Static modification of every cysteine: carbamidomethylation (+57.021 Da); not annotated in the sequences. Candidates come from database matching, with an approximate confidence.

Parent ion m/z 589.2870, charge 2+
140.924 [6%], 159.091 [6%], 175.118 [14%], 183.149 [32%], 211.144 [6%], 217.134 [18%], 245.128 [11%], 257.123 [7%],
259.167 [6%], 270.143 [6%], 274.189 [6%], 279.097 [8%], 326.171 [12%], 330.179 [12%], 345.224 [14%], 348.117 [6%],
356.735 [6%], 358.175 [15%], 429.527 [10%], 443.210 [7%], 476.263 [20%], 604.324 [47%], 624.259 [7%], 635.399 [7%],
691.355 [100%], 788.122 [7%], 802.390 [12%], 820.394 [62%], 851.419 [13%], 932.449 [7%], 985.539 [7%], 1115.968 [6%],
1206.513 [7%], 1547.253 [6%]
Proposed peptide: (pyro)-QFVESGAMAVR
Chance of being right: 99%
Modified residues: cyclisation to pyroglutamate on the N-terminus
Formula: C51H80N14O16S
Calculated monoisotopic mass: 1176.5597 Da
Explained intensity: 58%
Bonds covered: 7 of 10
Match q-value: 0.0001
Neutral mass: 1176.559 Da
Ion assignments:
y1 175.118
y2 274.189
a3 330.179
y3 345.224
b3 358.175
y4 476.263
y6 604.324
y7 691.355
y8-H2O 802.390
y8 820.394

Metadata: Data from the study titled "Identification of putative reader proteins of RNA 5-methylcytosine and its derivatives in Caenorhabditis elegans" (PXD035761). The sample comes from Caenorhabditis elegans. Experimental condition: material: whole worm lysate, RNA bait pulldown; time: gravid adult; medium: NGM plates with E. coli HB101. The digest was prepared with trypsin. Mass spectrometer used: Q Exactive. Charge deconvolution was applied to those fragments whose charge was readable.